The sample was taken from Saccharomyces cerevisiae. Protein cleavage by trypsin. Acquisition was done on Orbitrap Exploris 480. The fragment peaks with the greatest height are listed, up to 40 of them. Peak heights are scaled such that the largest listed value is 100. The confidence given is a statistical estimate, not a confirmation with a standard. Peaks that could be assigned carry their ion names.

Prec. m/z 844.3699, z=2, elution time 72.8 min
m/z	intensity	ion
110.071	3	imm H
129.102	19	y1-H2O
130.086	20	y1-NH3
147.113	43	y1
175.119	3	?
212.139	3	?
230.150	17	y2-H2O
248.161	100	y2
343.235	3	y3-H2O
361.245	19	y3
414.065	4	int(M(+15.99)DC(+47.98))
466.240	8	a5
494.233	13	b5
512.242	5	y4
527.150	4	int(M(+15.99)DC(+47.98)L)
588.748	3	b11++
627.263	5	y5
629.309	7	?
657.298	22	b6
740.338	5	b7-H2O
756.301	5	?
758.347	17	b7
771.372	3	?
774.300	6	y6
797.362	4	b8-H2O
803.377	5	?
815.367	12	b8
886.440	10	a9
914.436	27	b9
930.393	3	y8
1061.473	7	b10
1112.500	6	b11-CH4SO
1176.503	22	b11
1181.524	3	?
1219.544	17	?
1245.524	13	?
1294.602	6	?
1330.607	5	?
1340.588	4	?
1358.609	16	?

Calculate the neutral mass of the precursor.
1686.725 Da, which is the difference m/z − 1.00728 multiplied by 2.

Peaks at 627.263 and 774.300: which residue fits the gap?
The step is 147.037; methionine (M) with oxidation has residue mass 147.035 and matches it.

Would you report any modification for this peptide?
Yes, it bears oxidation on M10 and trioxidation on C12.

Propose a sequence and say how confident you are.
#1 AAVDHYTGVM(+15.99)DC(+47.98)LTK [90%]

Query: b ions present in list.
b5, b6, b7, b8, b9, b10 and b11.